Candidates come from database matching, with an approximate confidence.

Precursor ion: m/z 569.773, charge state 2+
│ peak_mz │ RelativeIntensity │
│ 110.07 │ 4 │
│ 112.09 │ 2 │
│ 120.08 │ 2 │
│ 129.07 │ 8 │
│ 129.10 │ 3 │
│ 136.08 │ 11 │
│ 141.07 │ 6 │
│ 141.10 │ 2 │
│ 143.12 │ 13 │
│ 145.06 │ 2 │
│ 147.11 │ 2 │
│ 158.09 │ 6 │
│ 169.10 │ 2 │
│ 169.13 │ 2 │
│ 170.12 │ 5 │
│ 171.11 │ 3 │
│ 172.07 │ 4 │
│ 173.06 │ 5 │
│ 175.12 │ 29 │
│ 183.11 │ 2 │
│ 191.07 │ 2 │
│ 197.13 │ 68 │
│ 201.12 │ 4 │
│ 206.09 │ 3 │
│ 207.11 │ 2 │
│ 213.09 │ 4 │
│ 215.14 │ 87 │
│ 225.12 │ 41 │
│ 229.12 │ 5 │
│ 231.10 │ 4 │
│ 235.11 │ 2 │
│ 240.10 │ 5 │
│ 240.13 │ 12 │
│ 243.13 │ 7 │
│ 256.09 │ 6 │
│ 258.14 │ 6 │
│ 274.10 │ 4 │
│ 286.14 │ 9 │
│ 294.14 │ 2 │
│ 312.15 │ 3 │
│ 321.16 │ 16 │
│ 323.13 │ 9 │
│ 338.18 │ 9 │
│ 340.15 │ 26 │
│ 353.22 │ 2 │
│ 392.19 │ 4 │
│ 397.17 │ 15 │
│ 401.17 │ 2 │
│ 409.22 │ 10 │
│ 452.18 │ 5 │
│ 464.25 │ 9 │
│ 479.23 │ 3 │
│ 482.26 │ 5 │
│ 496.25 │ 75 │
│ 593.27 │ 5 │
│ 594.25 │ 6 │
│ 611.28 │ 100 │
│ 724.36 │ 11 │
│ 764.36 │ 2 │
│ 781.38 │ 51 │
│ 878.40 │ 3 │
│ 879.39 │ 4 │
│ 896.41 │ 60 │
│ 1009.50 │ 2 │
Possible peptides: {"ELDGIDSAYR": "99%"}
Elemental formula: C48H75N13O19
Calculated monoisotopic mass: 1137.5302 Da
Matched intensity: 78%
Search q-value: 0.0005
Precursor neutral mass: 1137.531 Da
Fragment ions: 112.09 (imm(R-NH3)) | 136.08 (imm(Y)) | 143.12 (internal GI-CO) | 145.06 (internal DG-CO) | 158.09 (y1-NH3) | 171.11 (internal GI) | 173.06 (internal DG) | 175.12 (y1) | 201.12 (internal LD-CO) | 207.11 (internal AY-CO) | 215.14 (a2) | 225.12 (b2-H2O) | 229.12 (internal LD) | 235.11 (internal AY) | 243.13 (b2) | 256.09 (internal DSA-H2O) | 274.10 (internal DSA) | 286.14 (internal LDG) | 321.16 (y2-NH3) | 338.18 (y2) | 340.15 (b3-H2O) | 392.19 (y3-NH3) | 397.17 (b4-H2O) | 401.17 (internal DGID) | 409.22 (y3) | 479.23 (y4-NH3) | 496.25 (y4) | 593.27 (y5-H2O) | 594.25 (y5-NH3) | 611.28 (y5) | 724.36 (y6) | 764.36 (y7-NH3) | 781.38 (y7) | 878.40 (y8-H2O) | 879.39 (y8-NH3) | 896.41 (y8) | 1009.50 (y9)

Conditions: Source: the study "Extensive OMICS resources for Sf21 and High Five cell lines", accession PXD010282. Species in the dataset: Spodoptera frugiperda and Trichoplusia ni. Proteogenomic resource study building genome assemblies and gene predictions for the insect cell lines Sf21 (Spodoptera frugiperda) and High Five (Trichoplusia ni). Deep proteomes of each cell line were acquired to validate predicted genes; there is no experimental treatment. Recorded for this sample: strain: Sf21; material: cells; extract: tryptic peptides, high pH reversed-phase prefractionated; method: MaxQuant Andromeda peak list, HCD FTMS. Proteolytic enzyme: trypsin. Fragments with a clear isotope pattern were recalculated as singly charged ions.